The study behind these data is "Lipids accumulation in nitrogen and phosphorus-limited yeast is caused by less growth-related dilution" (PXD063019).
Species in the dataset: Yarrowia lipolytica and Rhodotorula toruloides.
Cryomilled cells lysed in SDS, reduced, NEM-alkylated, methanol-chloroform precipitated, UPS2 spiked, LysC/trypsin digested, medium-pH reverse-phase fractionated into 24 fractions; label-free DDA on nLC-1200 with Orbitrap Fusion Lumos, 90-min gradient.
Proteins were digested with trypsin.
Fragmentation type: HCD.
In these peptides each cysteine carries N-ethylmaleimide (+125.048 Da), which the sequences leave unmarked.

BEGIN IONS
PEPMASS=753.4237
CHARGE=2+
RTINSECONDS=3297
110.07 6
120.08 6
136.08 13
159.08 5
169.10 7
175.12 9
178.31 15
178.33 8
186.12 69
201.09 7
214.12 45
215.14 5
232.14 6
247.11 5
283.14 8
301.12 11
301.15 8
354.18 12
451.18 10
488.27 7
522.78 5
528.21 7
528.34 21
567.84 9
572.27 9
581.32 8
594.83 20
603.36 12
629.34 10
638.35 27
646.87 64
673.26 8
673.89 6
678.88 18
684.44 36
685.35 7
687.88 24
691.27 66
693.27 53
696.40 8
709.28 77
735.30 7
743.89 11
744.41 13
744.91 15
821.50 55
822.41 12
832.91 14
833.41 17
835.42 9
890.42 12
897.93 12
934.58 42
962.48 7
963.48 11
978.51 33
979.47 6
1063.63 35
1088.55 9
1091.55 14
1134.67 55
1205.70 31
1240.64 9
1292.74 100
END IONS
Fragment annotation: y5 at 528.34, y6 at 684.44, y7 at 821.50, y8 at 934.58, y9 at 1063.63, y10 at 1134.67, y10^2+ at 567.84, y11 at 1205.70, y11^2+ at 603.36, y12 at 1292.74, y12^2+ at 646.87, y13^2+ at 696.40, b2 at 214.12, b3 at 301.15, b6 at 572.27, b7 at 685.35, b8 at 822.41, b9 at 978.51, b11^2+ at 594.83, b12^2+ at 638.35, b13^2+ at 687.88, b3-18 at 283.14, b4-18 at 354.18, b12-18^2+ at 629.34, b13-18^2+ at 678.88, a2 at 186.12, parent-17^2+ at 744.91, internal SA at 159.08, internal AE at 201.09, H immonium at 110.07
Assignment: NVSAAELHRPISVL
Confidence in the match: 99%
Modified residues: none
Theoretical neutral mass: 1504.8362 Da
Precursor error: -2.2 ppm
Intensity explained: 63%
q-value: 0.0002
Protein match: Coatomer subunit gamma (FGENESH: predicted gene_5.326, A0A0K3CEE4)
Position in protein: 296-309
Organism: Rhodotorula toruloides
Observed mass: 1504.833 Da
Residues the ladder does not order: P10-I11